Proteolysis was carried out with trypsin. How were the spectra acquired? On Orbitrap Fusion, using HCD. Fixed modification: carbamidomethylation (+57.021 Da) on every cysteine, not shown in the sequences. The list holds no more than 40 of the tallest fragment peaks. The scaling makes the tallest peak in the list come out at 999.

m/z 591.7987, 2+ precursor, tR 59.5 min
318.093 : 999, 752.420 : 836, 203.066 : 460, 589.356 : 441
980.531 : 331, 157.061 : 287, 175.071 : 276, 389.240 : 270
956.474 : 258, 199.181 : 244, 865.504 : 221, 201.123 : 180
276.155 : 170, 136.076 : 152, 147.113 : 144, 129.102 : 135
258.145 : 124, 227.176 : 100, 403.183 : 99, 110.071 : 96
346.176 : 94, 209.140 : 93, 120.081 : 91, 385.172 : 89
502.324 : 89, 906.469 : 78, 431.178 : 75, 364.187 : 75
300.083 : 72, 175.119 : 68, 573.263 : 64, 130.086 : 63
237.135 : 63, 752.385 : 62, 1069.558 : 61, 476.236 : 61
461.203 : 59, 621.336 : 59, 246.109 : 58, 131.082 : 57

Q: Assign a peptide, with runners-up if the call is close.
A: SDDLYSILEK - near certain

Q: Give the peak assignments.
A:
m/z 129.102: y(1)-H2O
m/z 130.086: y(1)-NH3
m/z 136.076: imm. Y
m/z 147.113: y(1)
m/z 175.071: a(2)
m/z 201.123: internal-SI
m/z 203.066: b(2)
m/z 258.145: y(2)-H2O
m/z 276.155: y(2)
m/z 300.083: b(3)-H2O
m/z 318.093: b(3)
m/z 346.176: internal-LYS-H2O
m/z 364.187: internal-LYS
m/z 389.240: y(3)
m/z 403.183: a(4)
m/z 431.178: b(4)
m/z 502.324: y(4)
m/z 589.356: y(5)
m/z 752.420: y(6)
m/z 865.504: y(7)
m/z 980.531: y(8)
Further peaks fit a co-eluting peptide: ILGFYIAEEK (2+), giving b(2) 227.176, y(4) 476.236, y(6) 752.385, y(8) 956.474, y(9) 1069.558